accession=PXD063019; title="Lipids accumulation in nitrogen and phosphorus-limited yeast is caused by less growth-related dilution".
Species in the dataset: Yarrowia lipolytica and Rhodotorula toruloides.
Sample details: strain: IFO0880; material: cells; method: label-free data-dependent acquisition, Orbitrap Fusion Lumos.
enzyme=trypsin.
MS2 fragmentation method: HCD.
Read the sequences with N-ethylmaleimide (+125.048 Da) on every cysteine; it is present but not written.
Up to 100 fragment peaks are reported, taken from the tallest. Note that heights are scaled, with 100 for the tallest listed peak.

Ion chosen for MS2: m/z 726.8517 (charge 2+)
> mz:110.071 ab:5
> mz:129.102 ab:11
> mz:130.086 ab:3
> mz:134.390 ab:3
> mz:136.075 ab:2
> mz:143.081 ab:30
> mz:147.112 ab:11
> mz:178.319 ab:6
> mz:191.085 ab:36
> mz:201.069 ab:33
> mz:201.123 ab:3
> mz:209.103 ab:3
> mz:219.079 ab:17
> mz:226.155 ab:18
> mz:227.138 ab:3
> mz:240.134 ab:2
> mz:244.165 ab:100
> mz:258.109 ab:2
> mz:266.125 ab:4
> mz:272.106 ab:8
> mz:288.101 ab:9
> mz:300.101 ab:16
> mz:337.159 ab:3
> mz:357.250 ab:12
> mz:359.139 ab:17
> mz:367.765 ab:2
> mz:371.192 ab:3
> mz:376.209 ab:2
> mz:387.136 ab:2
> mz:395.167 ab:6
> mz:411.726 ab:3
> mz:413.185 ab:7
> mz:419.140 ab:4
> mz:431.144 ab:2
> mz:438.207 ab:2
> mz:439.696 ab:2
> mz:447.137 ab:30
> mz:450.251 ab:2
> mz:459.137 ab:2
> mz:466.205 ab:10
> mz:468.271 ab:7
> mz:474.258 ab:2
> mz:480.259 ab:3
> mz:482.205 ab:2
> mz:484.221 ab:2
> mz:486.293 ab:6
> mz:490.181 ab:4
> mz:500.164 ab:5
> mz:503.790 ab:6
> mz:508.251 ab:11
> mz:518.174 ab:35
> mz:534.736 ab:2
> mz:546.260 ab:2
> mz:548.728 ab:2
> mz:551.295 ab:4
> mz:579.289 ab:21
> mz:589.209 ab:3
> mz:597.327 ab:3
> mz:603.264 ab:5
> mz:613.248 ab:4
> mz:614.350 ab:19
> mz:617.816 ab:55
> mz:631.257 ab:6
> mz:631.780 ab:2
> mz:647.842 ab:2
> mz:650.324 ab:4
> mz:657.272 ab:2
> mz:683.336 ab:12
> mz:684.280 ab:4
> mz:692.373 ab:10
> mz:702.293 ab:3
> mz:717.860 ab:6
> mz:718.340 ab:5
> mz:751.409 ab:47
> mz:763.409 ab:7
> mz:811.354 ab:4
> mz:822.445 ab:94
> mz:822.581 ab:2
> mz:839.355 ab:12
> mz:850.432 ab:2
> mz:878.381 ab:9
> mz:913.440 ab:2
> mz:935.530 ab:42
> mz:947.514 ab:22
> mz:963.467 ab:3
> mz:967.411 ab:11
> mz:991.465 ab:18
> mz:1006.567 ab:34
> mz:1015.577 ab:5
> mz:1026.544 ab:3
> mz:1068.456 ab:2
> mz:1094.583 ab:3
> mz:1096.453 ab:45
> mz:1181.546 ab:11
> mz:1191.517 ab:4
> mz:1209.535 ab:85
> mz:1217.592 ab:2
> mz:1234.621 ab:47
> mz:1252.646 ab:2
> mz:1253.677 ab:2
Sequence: SMCAIAHQELPK
Reliability: confident, 99%
Modifications: only the fixed ones; Molecular formula: C62H101N17O19S2; Calculated monoisotopic mass: 1451.6901 Da; Error: -0.9 ppm; Intensity explained: 81%; Cleavages seen: 11 of 11; Observed mass: 1451.689 Da
Fragment matches:
244.165,y2
822.445,y7
1209.535,b10
617.816,y10++
751.409,y6
1234.621,y10
1096.453,b9
935.530,y8
191.085,a2
518.174,b4
1006.567,y9
201.069,b2-H2O
447.137,b3
614.350,y5
226.155,y2-H2O
219.079,b2
300.101,internal-CA
683.336,y11++
357.250,y3
839.355,b7
147.112,y1
1181.546,a10
129.102,y1-H2O
508.251,internal-HQEL
967.411,b8
466.205,internal-AHQE
272.106,internal-CA-CO
413.185,internal-CAI
468.271,y8++
503.790,y9++
486.293,y4
631.257,b5
395.167,internal-HQE
110.071,imm. H
500.164,b4-H2O
718.340,parent-NH3++
603.264,a5
419.140,a3
266.125,internal-HQ
490.181,a4
811.354,a7
684.280,b6-H2O
613.248,b5-H2O
1191.517,b10-H2O
702.293,b6
130.086,y1-NH3
597.327,y5-NH3
371.192,internal-QEL
209.103,internal-AH
411.726,y7++
227.138,y2-NH3
337.159,internal-AHQ
548.728,b9++
1217.592,y10-NH3
431.144,internal-MCA
1068.456,a9
376.209,y6++
484.221,internal-CAIA
258.109,internal-QE